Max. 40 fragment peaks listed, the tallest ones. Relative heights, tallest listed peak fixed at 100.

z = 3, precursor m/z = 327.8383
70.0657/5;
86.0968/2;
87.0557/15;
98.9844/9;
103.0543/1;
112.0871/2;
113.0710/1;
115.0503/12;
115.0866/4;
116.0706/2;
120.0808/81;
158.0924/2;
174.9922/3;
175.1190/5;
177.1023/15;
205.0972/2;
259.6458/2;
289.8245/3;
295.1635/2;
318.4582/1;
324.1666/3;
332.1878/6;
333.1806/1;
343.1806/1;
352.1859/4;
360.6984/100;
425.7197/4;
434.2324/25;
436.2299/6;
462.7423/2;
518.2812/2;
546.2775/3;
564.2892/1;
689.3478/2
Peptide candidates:
#1 GGFGGR[Methyl]GGFR, 0.99
Calculated monoisotopic mass: 980.4940 Da
Precursor error: -1.0 ppm
Share of listed intensity explained: 89%
From protein: Nucleolin (NCL, P19338)
Neutral mass: 980.493 Da
Fragment assignments: y7++ at 360.6984; imm F at 120.0808; y8++ at 434.2324; internal GF-CO at 177.1023; a2 at 87.0557; b2 at 115.0503; y4 at 436.2299; y6++ at 332.1878; y1 at 175.1190; y7-NH3++ at 352.1859; y8-NH3++ at 425.7197; b6 at 546.2775; y8+++ at 289.8245; y9++ at 462.7423; y5-NH3++ at 295.1635; y1-NH3 at 158.0924; imm R-NH3 at 112.0871; internal GF at 205.0972; a6 at 518.2812

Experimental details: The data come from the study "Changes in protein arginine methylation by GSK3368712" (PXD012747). Species of origin: Homo sapiens. The proteins underwent trypsin digestion. The method of fragmentation was HCD.